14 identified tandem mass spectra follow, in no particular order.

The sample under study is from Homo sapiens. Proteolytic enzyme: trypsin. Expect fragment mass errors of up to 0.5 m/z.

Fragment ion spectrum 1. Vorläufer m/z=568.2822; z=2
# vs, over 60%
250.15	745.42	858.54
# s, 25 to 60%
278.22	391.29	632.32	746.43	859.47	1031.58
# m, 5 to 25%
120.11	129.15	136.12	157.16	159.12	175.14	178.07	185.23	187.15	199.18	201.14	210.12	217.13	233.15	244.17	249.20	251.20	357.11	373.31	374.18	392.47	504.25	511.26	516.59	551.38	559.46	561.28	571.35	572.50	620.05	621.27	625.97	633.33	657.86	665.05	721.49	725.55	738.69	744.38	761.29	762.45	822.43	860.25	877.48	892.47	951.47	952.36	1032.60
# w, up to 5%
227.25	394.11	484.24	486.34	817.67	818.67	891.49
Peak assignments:
  175.14 y1 +R
  632.32 y4 +QC[+125.0477]T
  745.42 y5 +L
  858.54 y6 +L
  511.26 y7++ +Y
  278.22 b2 +NY
  391.29 b3 +L
  157.16 y1-H2O
  250.15 a2
  504.25 y3 or b4
  559.46 prec-H2O++
  136.12 imm Y
  392.47 b3 M+1
  633.33 y4 M+1
  746.43 y5 M+1
  859.47 y6 M+1
Peptide call: NYLLQC[+125.0477]TR (strong)

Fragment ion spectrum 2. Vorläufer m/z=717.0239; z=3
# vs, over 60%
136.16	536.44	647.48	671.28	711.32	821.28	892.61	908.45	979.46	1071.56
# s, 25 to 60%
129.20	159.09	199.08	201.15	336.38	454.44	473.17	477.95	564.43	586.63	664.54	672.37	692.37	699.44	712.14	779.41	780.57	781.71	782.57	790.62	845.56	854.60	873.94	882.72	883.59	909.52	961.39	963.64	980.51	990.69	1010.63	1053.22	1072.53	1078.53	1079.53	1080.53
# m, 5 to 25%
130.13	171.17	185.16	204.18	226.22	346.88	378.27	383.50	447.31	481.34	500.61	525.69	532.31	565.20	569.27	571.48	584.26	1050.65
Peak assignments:
  204.18 y2 +GK
  378.27 y4 +SS
  564.43 y6 +GE
  692.37 y7 +K
  346.88 y7++
  821.28 y8 +E
  908.45 y9 +S
  1071.56 y10 +Y
  536.44 y10++
  569.27 b4
  779.41 b6 +PL
  892.61 b7 +I
  979.46 b8 +S
  1078.53 b9 +V
  129.20 y1-H2O
  711.32 prec-H2O+++
  136.16 imm Y
  780.57 b6 M+1
  909.52 y9 M+1
  980.51 b8 M+1
  1072.53 y10 M+1
  1079.53 b9 M+1
Peptide call: [+42.0106]-AC[+125.0477]ARPLISVYSEKGESSGK (strong)

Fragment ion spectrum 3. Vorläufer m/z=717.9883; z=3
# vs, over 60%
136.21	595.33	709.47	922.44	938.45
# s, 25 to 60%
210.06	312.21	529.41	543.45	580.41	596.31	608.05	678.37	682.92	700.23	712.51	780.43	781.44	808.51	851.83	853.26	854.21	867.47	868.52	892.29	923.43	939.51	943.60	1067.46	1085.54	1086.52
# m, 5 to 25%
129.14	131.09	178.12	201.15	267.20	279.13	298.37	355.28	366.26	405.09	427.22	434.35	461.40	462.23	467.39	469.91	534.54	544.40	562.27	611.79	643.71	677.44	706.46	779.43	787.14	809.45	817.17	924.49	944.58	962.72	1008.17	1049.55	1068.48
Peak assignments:
  312.21 y2 +HR
  427.22 y3 +D
  595.33 y5 +PA
  298.37 y5++
  709.47 y6 +N
  355.28 y6++
  780.43 y7 +A
  867.47 y8 +S
  434.35 y8++
  938.45 y9 +A
  469.91 y9++
  534.54 y10++ +E
  787.14 y13++ +C[+125.0477]NY
  943.60 y16++ +VTI
  1008.17 y17++ +E
  267.20 b2 +HE
  366.26 b3 +V
  467.39 b4 +T
  580.41 b5 +I
  808.51 b6 +C[+125.0477]
  922.44 b7 +N
  1085.54 b8 +Y
  543.45 b8++
  608.05 b9++ +E
  779.43 b13++
  1049.55 y10-H2O
  1067.46 y10 or b8-H2O
  136.21 imm Y
  596.31 y5 M+1
  781.44 y7 M+1
  809.45 b6 M+1
  923.43 b7 M+1
  939.51 y9 M+1
  1086.52 b8 M+1
Peptide call: HEVTIC[+125.0477]NYEASANPADHR (strong)

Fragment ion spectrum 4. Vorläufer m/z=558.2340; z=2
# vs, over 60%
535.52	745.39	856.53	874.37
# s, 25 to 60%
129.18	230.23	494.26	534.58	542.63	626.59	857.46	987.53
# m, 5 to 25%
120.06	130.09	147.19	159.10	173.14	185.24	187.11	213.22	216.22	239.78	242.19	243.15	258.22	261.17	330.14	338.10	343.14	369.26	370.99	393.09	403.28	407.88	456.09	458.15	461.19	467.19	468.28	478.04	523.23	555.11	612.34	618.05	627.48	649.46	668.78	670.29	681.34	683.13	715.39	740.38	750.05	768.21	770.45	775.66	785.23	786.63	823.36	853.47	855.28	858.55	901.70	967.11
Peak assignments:
  403.28 y2 +C[+125.0477]R
  745.39 y4 +NC[+125.0477]
  874.37 y5 +E
  987.53 y6 +I
  494.26 y6++
  129.18 b2 +GA
  242.19 b3 +I
Peptide call: GAIENC[+125.0477]C[+125.0477]R (strong)

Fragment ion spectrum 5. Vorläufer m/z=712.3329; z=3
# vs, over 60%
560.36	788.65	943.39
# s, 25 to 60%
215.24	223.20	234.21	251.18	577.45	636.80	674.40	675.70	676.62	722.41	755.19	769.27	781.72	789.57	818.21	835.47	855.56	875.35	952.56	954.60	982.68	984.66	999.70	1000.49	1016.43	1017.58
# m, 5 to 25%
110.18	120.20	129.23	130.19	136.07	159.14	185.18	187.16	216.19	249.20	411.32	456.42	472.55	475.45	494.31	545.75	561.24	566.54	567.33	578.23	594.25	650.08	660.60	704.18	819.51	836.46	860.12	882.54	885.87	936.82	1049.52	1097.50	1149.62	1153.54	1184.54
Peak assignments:
  234.21 y2 +SK
  560.36 y5 +PND
  1016.43 y8 +C[+125.0477]ID
  1153.54 y9 +H
  577.45 y9++
  885.87 y14++
  943.39 y15++ +N
  999.70 y16++ +L
  251.18 b2 +HL
  494.31 b4 +NE
  722.41 b6 +ID
  835.47 b7 +L
  982.68 b8 +F
  674.40 b10++ +HC[+125.0477]
  788.65 b12++ +ID
  129.23 y1-H2O
  130.19 y1-NH3
  223.20 a2
  110.18 imm H
  120.20 imm F
  561.24 y5 M+1
  1017.58 y8 M+1
Peptide call: HLNEIDLFHC[+125.0477]IDPNDSK (strong)

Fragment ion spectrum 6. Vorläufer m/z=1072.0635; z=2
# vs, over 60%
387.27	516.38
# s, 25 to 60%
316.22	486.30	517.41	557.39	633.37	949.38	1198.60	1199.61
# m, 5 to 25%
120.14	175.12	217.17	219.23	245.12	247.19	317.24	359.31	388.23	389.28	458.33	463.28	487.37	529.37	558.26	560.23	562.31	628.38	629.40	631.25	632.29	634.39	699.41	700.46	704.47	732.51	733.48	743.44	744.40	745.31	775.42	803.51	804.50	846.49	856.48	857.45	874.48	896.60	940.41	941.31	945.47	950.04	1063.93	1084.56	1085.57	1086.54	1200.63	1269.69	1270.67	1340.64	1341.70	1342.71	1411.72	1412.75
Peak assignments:
  175.12 y1 +R
  516.38 y4 +PLM
  629.40 y5 +I
  743.44 y6 +N
  856.48 y7 +I
  1084.56 y8 +C[+125.0477]
  1198.60 y9 +N
  1269.69 y10 +A
  1340.64 y11 +A
  1411.72 y12 +A
  949.38 y17++
  247.19 b2 +FV
  562.31 b5 +PFA
  633.37 b6 +A
  732.51 b7 +V
  803.51 b8 +A
  874.48 b9 +A
  945.47 b10 +A
  219.23 a2
  316.22 a3
  463.28 a4
  704.47 a7
  775.42 a8
  846.49 a9
  1063.93 prec-NH3++
  517.41 y4 M+1
  634.39 b6 M+1
  733.48 b7 M+1
  744.40 y6 M+1
  1199.61 y9 M+1
  1270.67 y10 M+1
  1341.70 y11 M+1
Peptide call: FVPFAAVAAANC[+125.0477]INIPLMR (strong)

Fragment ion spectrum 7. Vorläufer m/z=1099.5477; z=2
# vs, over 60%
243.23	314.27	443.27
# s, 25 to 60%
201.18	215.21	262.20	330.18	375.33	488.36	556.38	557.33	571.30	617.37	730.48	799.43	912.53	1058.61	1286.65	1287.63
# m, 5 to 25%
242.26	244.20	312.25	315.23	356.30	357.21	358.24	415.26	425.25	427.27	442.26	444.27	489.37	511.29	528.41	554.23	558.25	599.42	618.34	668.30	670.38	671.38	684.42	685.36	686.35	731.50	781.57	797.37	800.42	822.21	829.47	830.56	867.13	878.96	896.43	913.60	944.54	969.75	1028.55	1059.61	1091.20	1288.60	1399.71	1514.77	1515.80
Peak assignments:
  262.20 y2 +DK
  375.33 y3 +L
  488.36 y4 +L
  617.37 y5 +E
  730.48 y6 +L
  829.47 y7 +V
  944.54 y8 +D
  1058.61 y9 +N
  1286.65 y10 +C[+125.0477]
  1399.71 y11 +I
  1514.77 y12 +D
  822.21 y13++ +Q
  243.23 b2 +IE
  314.27 b3 +A
  443.27 b4 +E
  556.38 b5 +L
  684.42 b6 +Q
  799.43 b7 +D
  912.53 b8 +I
  599.42 y5-H2O
  425.25 b4-H2O
  781.57 b7-H2O
  215.21 a2
  415.26 a4
  528.41 a5
  444.27 b4 M+1
  489.37 y4 M+1
  618.34 y5 M+1
  685.36 b6 M+1
  731.50 y6 M+1
  800.42 b7 M+1
  913.60 b8 M+1
  1059.61 y9 M+1
  1287.63 y10 M+1
  1515.80 y12 M+1
Peptide call: IEAELQDIC[+125.0477]NDVLELLDK (strong)

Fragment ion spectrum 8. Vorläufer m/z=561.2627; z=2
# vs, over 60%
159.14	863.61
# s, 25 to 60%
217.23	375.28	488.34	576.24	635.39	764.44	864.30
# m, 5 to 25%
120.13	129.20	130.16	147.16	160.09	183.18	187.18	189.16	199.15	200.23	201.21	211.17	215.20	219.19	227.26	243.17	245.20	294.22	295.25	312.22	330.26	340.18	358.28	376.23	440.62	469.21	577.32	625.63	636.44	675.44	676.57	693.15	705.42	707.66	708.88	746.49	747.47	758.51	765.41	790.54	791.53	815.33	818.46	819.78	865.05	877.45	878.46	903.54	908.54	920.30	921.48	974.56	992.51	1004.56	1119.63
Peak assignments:
  147.16 y1 +K
  375.28 y2 +C[+125.0477]
  488.34 y3 +I
  635.39 y4 +F
  764.44 y5 +E
  877.45 y6 +I
  992.51 y7 +D
  245.20 b2 +ED
  129.20 y1-H2O
  974.56 y7-H2O
  340.18 b3-H2O
  469.21 b4-H2O
  217.23 a2
  330.26 a3
  120.13 imm F
  376.23 y2 M+1
  636.44 y4 M+1
  765.41 y5 M+1
  878.46 y6 M+1
Peptide call: EDIEFIC[+125.0477]K (strong)

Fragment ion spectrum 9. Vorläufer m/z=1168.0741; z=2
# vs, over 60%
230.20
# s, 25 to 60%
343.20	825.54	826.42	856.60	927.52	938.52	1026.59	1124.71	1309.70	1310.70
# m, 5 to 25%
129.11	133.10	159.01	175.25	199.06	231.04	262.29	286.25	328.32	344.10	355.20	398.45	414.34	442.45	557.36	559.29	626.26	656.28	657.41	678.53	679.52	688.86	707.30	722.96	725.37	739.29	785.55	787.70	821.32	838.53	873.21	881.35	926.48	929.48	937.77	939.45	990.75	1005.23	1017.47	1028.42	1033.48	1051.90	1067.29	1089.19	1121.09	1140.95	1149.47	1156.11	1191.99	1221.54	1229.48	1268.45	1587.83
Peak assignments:
  175.25 y1 +R
  262.29 y2 +S
  678.53 y6
  825.54 y7 +F
  938.52 y8 +I
  1124.71 y9 +W
  1309.70 y11 +AN
  230.20 b2 +TQ
  343.20 b3 +I
  442.45 b4 +V
  557.36 b5 +D
  785.55 b6 +C[+125.0477]
  856.60 b7 +A
  927.52 b8 +A
  1026.59 b9 +V
  838.53 b7-H2O
  414.34 a4
  159.01 imm W
  826.42 y7 M+1
  939.45 y8 M+1
Peptide call: TQIVDC[+125.0477]AAVANWIFSSELSR (strong)

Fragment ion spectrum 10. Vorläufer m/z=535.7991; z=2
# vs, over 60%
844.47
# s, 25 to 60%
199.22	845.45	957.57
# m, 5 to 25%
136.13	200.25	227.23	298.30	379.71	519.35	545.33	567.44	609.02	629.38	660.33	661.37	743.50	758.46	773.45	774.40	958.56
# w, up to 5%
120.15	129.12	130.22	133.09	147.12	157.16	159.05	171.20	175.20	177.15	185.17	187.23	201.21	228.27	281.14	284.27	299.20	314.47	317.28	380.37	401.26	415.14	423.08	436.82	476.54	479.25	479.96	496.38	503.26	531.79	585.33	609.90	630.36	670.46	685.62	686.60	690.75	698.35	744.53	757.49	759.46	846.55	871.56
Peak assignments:
  147.12 y1 +K
  317.28 y3 +GL
  545.33 y4 +C[+125.0477]
  660.33 y5 +D
  773.45 y6 +L
  844.47 y7 +A
  957.57 y8 +L
  227.23 b2 +IL
  298.30 b3 +A
  129.12 y1-H2O
  199.22 a2
  661.37 y5 M+1
  774.40 y6 M+1
  845.45 y7 M+1
  958.56 y8 M+1
Peptide call: ILALDC[+125.0477]GLK (strong)

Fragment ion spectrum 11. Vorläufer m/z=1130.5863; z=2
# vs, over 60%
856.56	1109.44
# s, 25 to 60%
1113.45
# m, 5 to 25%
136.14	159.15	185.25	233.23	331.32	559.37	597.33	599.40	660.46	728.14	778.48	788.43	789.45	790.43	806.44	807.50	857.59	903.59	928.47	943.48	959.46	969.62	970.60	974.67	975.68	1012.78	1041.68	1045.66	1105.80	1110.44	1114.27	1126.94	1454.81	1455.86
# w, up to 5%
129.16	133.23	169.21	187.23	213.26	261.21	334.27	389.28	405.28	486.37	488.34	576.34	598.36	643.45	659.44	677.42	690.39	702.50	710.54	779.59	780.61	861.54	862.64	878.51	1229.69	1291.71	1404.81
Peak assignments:
  331.32 y3 +AIK
  856.56 y7
  969.62 y8 +I
  1229.69 y10 +FI
  1454.81 y12 +PQ
  728.14 y12++
  1045.66 y18++
  334.27 b3 +LGY
  405.28 b4 +A
  576.34 b6 +GN
  677.42 b7 +T
  806.44 b8 +E
  903.59 b9 +P
  1291.71 b12 +QFI
  1404.81 b13 +I
  129.16 y1-H2O
  559.37 b6-NH3
  659.44 b7-H2O
  660.46 b7-NH3
  788.43 b8-H2O
  789.45 b8-NH3
  778.48 a8
  136.14 imm Y
  790.43 b8-NH3 M+1
  807.50 b8 M+1
  857.59 y7 M+1
  970.60 y8 M+1
  1455.86 y12 M+1
Peptide call: LGYAGNTEPQFIIPSC[+125.0477]IAIK (strong)

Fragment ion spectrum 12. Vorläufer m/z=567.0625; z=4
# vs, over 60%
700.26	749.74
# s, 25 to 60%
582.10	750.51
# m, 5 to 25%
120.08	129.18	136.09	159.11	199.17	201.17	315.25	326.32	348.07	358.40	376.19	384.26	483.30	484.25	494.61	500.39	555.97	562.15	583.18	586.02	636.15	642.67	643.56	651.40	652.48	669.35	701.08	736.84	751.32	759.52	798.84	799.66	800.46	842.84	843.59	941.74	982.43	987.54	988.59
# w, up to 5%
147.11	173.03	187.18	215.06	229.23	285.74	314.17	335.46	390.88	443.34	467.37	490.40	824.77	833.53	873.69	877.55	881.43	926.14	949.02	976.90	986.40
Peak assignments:
  147.11 y1 +K
  315.25 y3 +PA
  443.34 y4 +K
  586.02 y9++
  642.67 y10++ +L
  700.26 y11++ +D
  749.74 y12++ +V
  500.39 y12+++
  798.84 y13++ +V
  842.84 y14++ +S
  949.02 y16++ +NV
  483.30 b5
  582.10 b6 +V
  669.35 b7 +S
  982.43 b10 +VVD
  129.18 y1-H2O
  201.17 y2-NH3
  651.40 b7-H2O or b17+++
  484.25 b5 M+1
  583.18 b6 M+1
Peptide call: VPTANVSVVDLTC[+125.0477]RLEKPAK (strong)

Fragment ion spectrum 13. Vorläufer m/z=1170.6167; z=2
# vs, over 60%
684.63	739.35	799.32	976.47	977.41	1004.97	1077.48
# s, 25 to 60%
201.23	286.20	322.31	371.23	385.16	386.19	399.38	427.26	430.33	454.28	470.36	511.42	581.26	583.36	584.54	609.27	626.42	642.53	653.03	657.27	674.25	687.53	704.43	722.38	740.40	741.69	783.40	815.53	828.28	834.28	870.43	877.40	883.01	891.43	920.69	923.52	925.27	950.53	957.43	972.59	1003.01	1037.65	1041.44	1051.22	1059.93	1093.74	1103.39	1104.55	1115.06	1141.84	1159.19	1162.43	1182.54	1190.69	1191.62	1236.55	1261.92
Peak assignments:
  322.31 y2 +FR
  976.47 y8
  1077.48 y9 +T
  1190.69 y10 +I
  385.16 b3 +VGC[+125.0477]
  626.42 b5 +LQ
  739.35 b6 +L
  1037.65 b9 +INA
  609.27 b5-NH3
  722.38 b6-NH3
  1191.62 y10 M+1
Peptide call: VGC[+125.0477]LQLINALITPAEELDFR (strong)

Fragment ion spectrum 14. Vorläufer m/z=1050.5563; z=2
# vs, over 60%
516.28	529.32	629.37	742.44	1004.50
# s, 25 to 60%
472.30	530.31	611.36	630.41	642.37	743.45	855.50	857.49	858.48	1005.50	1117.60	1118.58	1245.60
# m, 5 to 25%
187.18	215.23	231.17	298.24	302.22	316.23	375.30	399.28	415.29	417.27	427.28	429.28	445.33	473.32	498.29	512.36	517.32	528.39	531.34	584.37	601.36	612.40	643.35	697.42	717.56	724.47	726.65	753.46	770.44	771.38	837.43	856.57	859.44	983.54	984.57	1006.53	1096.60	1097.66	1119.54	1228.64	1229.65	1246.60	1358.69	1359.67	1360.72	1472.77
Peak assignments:
  375.30 y2 +C[+125.0477]K
  472.30 y3 +P
  529.32 y4 +G
  642.37 y5 +I
  770.44 y6 +Q
  857.49 y7 +S
  1004.50 y8 +F
  1117.60 y9 +L
  1245.60 y10 +Q
  1358.69 y11 +L
  215.23 b2 +DV
  316.23 b3 +T
  445.33 b4 +E
  516.28 b5 +A
  629.37 b6 +L
  742.44 b7 +I
  855.50 b8 +L
  983.54 b9 +Q
  1096.60 b10 +L
  753.46 y6-NH3
  1228.64 y10-NH3
  298.24 b3-H2O
  427.28 b4-H2O
  498.29 b5-H2O
  611.36 b6-H2O
  724.47 b7-H2O
  837.43 b8-H2O
  187.18 a2
  417.27 a4
  601.36 a6
  473.32 y3 M+1
  517.32 b5 M+1
  530.31 y4 M+1
  612.40 b6-H2O M+1
  630.41 b6 M+1
  743.45 b7 M+1
  856.57 b8 M+1
  858.48 y7 M+1
  984.57 b9 M+1
  1005.50 y8 M+1
  1097.66 b10 M+1
  1118.58 y9 M+1
  1229.65 y10-NH3 M+1
  1246.60 y10 M+1
  1359.67 y11 M+1
Peptide call: DVTEALILQLFSQIGPC[+125.0477]K (strong)